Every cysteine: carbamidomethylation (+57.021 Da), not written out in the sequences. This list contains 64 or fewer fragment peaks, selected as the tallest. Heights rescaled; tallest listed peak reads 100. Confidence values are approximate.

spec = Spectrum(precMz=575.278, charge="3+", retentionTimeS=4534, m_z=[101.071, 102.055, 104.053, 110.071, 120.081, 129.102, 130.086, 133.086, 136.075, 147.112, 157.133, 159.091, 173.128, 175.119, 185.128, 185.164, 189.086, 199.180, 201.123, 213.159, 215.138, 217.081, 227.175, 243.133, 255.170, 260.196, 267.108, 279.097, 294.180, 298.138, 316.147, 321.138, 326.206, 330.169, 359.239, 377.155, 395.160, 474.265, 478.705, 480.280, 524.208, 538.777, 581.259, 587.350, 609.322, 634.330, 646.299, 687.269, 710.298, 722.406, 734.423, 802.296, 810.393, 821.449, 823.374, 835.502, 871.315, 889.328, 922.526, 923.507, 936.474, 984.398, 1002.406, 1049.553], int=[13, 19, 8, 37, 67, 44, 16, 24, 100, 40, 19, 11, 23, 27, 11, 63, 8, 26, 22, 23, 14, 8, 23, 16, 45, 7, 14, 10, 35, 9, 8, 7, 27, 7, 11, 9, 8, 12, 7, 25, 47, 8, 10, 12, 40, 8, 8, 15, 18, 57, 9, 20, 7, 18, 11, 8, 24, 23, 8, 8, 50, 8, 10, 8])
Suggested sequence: HEQEYDSLLESVFK (confidence 99%)
Modifications: none
Chemical formula: C77H114N18O27
Calculated mass: 1722.8101 Da
Intensity explained: 62%
Source protein: Unconventional myosin-Ie (MYO1E, Q12965)
Residues: 837-850
Neutral mass: 1722.812 Da
Cleavage: one end was not made by the enzyme
Peak annotations: 147.11 y1, 294.18 y2, 480.28 y4, 609.32 y5, 722.41 y6, 922.53 y8, 267.11 b2, 524.21 b4, 687.27 b5, 802.30 b6, 889.33 b7, 1002.41 b8, 129.10 y1-H2O, 130.09 y1-NH3, 377.16 b3-H2O, 871.32 b7-H2O, 984.40 b8-H2O, 173.13 internal-SL-CO, 189.09 internal-ES-CO, 199.18 internal-LL-CO, 201.12 internal-SL, 215.14 internal-LE-CO, 217.08 internal-ES, 227.18 internal-LL, 243.13 internal-LE, 279.10 internal-YD, 298.14 internal-DSL-H2O, 316.15 internal-DSL, 101.07 Q immonium, 102.06 E immonium, 110.07 H immonium, 120.08 F immonium, 136.08 Y immonium

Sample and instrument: Species sampled: Homo sapiens. Experimental condition: material: cells; treatment: bait: FLAG-S-USP46; extract: tandem affinity purification (anti-FLAG then S-protein). The protease here was trypsin. The measurements used Q Exactive as the mass spectrometer and HCD for fragmentation.